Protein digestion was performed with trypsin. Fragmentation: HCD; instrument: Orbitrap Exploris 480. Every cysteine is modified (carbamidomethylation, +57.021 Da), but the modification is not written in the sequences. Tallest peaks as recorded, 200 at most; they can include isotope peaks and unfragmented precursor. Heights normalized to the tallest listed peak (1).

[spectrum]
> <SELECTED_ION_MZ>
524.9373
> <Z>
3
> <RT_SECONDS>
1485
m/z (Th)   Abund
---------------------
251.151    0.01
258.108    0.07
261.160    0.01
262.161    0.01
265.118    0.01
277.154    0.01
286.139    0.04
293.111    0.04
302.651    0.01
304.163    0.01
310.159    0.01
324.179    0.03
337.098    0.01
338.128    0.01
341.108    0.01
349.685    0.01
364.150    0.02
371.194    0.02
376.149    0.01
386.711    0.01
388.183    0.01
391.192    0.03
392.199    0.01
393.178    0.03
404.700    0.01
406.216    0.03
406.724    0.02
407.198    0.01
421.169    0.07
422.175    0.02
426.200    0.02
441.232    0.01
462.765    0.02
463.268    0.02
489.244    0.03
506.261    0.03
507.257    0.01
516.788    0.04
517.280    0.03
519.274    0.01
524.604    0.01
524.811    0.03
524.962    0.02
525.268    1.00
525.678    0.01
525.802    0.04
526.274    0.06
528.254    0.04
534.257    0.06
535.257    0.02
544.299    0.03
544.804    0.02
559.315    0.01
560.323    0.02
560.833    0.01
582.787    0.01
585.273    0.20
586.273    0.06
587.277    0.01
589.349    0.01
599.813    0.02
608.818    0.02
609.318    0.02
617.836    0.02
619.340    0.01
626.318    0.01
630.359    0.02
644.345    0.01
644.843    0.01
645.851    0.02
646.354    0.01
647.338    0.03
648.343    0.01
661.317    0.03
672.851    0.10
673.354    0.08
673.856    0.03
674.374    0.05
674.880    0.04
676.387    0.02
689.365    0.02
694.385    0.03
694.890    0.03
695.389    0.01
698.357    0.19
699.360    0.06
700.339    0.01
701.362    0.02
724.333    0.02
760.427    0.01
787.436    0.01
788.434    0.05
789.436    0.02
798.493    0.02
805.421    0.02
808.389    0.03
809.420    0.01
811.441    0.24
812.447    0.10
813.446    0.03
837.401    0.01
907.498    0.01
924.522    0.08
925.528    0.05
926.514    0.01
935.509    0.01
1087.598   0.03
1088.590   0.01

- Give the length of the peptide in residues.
  Number of residues: 14.

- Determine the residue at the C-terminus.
  Arginine, i.e. R.

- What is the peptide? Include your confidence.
  DIGAEYIIIGHSER
Confidence in the match: 99%

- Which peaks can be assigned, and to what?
  258.108 int. GAE, 265.118 int. EY-CO, 277.154 int. YI, 286.139 b3, 293.111 int. EY, 304.163 y2, 349.685 y6 2+, 364.150 int. AEY, 371.194 int. IGAE, 391.192 y3, 392.199 y3 M+1, 421.169 int. GAEY, 422.175 int. GAEY M+1, 462.765 y8 2+, 463.268 y8 2+ M+1, 528.254 y4, 544.299 y9 2+, 544.804 y9 2+ M+1, 585.273 y5, 586.273 y5 M+1, 587.277 y5 M+2, 599.813 y10-H2O 2+, 608.818 y10 2+, 609.318 y10 2+ M+1, 626.318 b12-H2O 2+, 644.345 y11 2+, 644.843 y11 2+ M+1, 672.851 y12 2+, 673.354 y12 2+ M+1, 673.856 y12 2+ M+2, 698.357 y6, 699.360 y6 M+1, 811.441 y7, 812.447 y7 M+1, 813.446 y7 M+2, 907.498 y8-NH3, 924.522 y8, 925.528 y8 M+1, 1087.598 y9

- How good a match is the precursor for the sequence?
  From the calculated m/z, 524.9387, an error of -2.7 ppm follows.